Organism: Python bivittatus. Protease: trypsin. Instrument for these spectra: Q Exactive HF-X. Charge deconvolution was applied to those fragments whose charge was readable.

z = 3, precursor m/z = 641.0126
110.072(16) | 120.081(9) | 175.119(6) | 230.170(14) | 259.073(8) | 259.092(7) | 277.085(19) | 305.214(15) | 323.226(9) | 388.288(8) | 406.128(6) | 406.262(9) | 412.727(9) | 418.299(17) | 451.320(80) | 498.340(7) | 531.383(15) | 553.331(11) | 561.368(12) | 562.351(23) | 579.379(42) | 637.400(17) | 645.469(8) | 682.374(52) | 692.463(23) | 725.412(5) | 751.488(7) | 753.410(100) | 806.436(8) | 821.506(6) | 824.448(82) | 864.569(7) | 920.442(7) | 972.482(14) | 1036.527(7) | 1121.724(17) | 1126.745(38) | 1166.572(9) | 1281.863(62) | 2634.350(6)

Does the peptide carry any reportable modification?
Yes. Reportable: a TMTpro tag on the N-terminus, oxidation on M6 and a TMTpro tag on K11.

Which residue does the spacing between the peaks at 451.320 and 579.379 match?
For a gap of 128.059, the match is glutamine (Q), with residue mass 128.059.

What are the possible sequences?
[TMTpro]-TFEAAM[Oxidation]EELQK[TMTpro]
Posterior probability: 0.99

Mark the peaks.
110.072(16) [unassigned] | 120.081(9) [immonium F] | 175.119(6) [unassigned] | 230.170(14) [unassigned] | 259.073(8) [M[Oxidation]E-H2O internal] | 259.092(7) [EE internal] | 277.085(19) [M[Oxidation]E internal] | 305.214(15) [cleaved tag] | 323.226(9) [unassigned] | 388.288(8) [unassigned] | 406.128(6) [M[Oxidation]EE internal] | 406.262(9) [b1+] | 412.727(9) [unassigned] | 418.299(17) [unassigned] | 451.320(80) [y1+] | 498.340(7) [unassigned] | 531.383(15) [unassigned] | 553.331(11) [b2+] | 561.368(12) [y2-H2O+] | 562.351(23) [y2-NH3+] | 579.379(42) [y2+] | 637.400(17) [unassigned] | 645.469(8) [unassigned] | 682.374(52) [b3+] | 692.463(23) [y3+] | 725.412(5) [a4+] | 751.488(7) [unassigned] | 753.410(100) [b4+] | 806.436(8) [b5-H2O+] | 821.506(6) [y4+] | 824.448(82) [b5+] | 864.569(7) [unassigned] | 920.442(7) [unassigned] | 972.482(14) [unassigned] | 1036.527(7) [b7-CH4SO+] | 1121.724(17) [unassigned] | 1126.745(38) [unassigned] | 1166.572(9) [unassigned] | 1281.863(62) [unassigned] | 2634.350(6) [unassigned]

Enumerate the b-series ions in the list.
b1, b2, b3, b4 and b5.

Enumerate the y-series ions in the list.
y1, y2, y3 and y4.